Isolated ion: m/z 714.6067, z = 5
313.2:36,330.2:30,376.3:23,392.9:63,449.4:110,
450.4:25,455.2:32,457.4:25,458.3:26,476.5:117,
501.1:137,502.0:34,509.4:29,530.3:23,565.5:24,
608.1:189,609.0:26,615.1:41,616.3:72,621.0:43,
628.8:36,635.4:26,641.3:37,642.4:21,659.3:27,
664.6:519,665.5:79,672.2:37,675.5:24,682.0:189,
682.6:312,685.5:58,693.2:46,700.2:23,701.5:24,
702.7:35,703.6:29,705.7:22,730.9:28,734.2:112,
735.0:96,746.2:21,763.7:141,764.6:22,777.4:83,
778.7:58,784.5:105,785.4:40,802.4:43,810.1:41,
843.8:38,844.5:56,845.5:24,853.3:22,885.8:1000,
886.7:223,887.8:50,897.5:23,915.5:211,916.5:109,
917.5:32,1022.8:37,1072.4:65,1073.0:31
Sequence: [+229.1629]-GDVDVSLPEVEGEMK[+229.1629]VPDVDIK[+229.1629]GPK[+229.1629] (prob. 99%)
PTMs: a TMT 6/10/11-plex tag on the N-terminus, a TMT 6/10/11-plex tag on K15, a TMT 6/10/11-plex tag on K22 and a TMT 6/10/11-plex tag on K25; Elemental formula: C147[13C]16H270N32[15N]4O49S; Calculated mass: 3567.9881 Da; Mass error: +2.5 ppm; Intensity explained: 43%; Cleavages seen: 9 of 24; Protein match: Neuroblast differentiation-associated protein AHNAK (AHNAK, Q09666); Residues: 1339-1363; Precursor neutral mass: 3567.997 Da; Order taken from the database: G1-D4, V5-S6, P8-V10, G12-K15, V16-D18, V19-K22, G23-P24
Labelled peaks:
313.2:36 = ?,330.2:30 = ?,376.3:23 = y1,392.9:63 = ?,449.4:110 = ?,
450.4:25 = ?,455.2:32 = ?,457.4:25 = ?,458.3:26 = ?,476.5:117 = ?,
501.1:137 = b3 or y5²⁺,502.0:34 = ?,509.4:29 = ?,530.3:23 = y3,565.5:24 = ?,
608.1:189 = y7²⁺,609.0:26 = ?,615.1:41 = ?,616.3:72 = b4,621.0:43 = ?,
628.8:36 = ?,635.4:26 = ?,641.3:37 = ?,642.4:21 = ?,659.3:27 = ?,
664.6:519 = ?,665.5:79 = ?,672.2:37 = ?,675.5:24 = ?,682.0:189 = ?,
682.6:312 = ?,685.5:58 = ?,693.2:46 = ?,700.2:23 = ?,701.5:24 = ?,
702.7:35 = ?,703.6:29 = ?,705.7:22 = ?,730.9:28 = ?,734.2:112 = y14³⁺,
735.0:96 = ?,746.2:21 = ?,763.7:141 = y10²⁺,764.6:22 = ?,777.4:83 = y15³⁺,
778.7:58 = ?,784.5:105 = b6-H2O,785.4:40 = b6-H2O+i,802.4:43 = b6,810.1:41 = ?,
843.8:38 = ?,844.5:56 = ?,845.5:24 = ?,853.3:22 = ?,885.8:1000 = y18³⁺,
886.7:223 = ?,887.8:50 = ?,897.5:23 = ?,915.5:211 = b7,916.5:109 = b7+i,
917.5:32 = ?,1022.8:37 = ?,1072.4:65 = ?,1073.0:31 = ?

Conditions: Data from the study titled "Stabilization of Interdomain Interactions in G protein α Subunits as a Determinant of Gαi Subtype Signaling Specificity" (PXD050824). The analysed material came from Homo sapiens. On-bead tryptic digestion of proximity-labeled proteins, TMT 11-plex labeling, high-pH reversed-phase fractionation into eight fractions; nanoLC C18 50 cm, Orbitrap Fusion with multinotch SPS-MS3 quantitation. The proteins had been digested by trypsin. How were the spectra acquired? On Orbitrap Fusion, using CID. Fragment m/z values are accurate only to about 0.5.